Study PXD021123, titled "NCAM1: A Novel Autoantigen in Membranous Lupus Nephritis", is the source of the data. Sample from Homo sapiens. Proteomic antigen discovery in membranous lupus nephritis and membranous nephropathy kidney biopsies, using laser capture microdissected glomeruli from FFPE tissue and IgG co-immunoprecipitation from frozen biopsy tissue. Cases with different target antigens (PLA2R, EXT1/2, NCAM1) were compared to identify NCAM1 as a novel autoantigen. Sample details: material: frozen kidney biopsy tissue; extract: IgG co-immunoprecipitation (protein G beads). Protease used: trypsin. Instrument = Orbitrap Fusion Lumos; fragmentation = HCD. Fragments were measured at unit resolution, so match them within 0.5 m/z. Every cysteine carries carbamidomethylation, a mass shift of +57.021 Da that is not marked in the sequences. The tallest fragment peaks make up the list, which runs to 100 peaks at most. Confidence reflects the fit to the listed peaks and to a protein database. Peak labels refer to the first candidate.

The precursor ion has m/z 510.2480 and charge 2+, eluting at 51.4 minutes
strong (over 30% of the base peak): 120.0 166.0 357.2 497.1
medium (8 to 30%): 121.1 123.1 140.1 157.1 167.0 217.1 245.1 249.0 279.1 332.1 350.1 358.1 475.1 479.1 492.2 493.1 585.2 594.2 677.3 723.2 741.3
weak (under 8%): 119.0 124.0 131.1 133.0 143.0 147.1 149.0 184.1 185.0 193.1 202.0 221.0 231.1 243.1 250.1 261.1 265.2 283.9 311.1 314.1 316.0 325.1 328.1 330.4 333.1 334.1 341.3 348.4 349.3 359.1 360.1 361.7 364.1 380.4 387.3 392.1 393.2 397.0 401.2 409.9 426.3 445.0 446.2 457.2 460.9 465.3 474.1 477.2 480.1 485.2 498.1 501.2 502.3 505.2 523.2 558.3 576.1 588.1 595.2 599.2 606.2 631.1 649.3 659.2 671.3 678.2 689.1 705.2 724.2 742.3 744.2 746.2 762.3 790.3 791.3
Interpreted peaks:
- 166.0: y1
- 221.0: a2
- 231.1: b2-H2O
- 249.0: b2
- 279.1: y2
- 332.1: b3-H2O
- 350.1: b3
- 479.1: b4-H2O
- 480.1: b4-H2O+i
- 497.1: b4
- 498.1: b4+i
- 523.2: y4
- 594.2: b5
- 595.2: b5+i
- 723.2: b6-H2O
- 724.2: b6-H2O+i
- 741.3: b6
- 742.3: b6+i
Best match: FTTM(ox)PFLF [0.99]
PTMs: oxidation on M4 | Calculated monoisotopic mass: 1018.4834 Da | Error: -1.9 ppm | Matched intensity: 32% | Cleavages seen: 6 of 7 | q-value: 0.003 | From protein: Collagen alpha-3(IV) chain (COL4A3, Q01955) | Measured neutral mass: 1018.481 Da | Termini: one end was not made by the enzyme